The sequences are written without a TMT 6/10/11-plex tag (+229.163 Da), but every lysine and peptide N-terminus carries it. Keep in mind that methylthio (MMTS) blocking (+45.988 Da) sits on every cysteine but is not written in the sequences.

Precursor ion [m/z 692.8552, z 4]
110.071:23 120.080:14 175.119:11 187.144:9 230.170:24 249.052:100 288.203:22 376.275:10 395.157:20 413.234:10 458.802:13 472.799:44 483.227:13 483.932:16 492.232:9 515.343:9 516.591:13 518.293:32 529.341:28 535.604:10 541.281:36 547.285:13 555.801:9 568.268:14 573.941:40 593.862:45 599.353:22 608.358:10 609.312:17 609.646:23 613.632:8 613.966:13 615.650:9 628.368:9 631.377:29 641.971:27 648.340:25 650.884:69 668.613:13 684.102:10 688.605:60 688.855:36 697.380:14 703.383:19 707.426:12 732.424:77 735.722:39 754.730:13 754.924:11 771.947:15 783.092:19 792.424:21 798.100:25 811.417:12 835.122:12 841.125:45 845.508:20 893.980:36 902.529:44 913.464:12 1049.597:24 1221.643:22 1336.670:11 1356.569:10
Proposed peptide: NS(ph)LKEANHDGDFGITLTELR
Probability correct: 99%
Monoisotopic mass: 2767.3948 Da; Error: -1.1 ppm; Intensity explained: 43%; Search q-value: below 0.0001; Protein match: Plasma membrane calcium-transporting ATPase 1 (Atp2b1, G5E829); Taxon: Mus musculus; Order not shown by the fragments: N1-E5, A6-N7, G10-D11, T17-E18
Ions assigned: 175.119 -> y1 | 288.203 -> y2 | 518.293 -> y4 | 631.377 -> y5 | 732.424 -> y6 | 845.508 -> y7 | 902.529 -> y8 | 1049.597 -> y9 | 1221.643 -> y11 | 1336.670 -> y12 | 555.801 -> b5^2 | 648.340 -> b7^2 | 516.591 -> b9^3 | 573.941 -> b11^3 | 641.971 -> b13^3 | 413.234 -> b2-H3PO4 | 547.285 -> b5-NH3^2 | 599.353 -> b7-H3PO4^2 | 811.417 -> b11-H3PO4^2 | 913.464 -> b13-H3PO4^2 | 688.605 -> precursor-NH3^4 | 110.071 -> immonium H | 120.080 -> immonium F | 230.170 -> whole tag | 688.855 -> precursor-NH3^4 13C

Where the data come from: Origin (species): Mus musculus. The sample: strain: C57BL/6J; material: quadriceps muscle; extract: TiO2 phosphopeptide enrichment (acetyl-lysine flow-through); sex: female; mixed groups: young, aged, aged + Corylin, pooled reference. Proteins were proteolysed with trypsin. Instrument used: Orbitrap Fusion Lumos.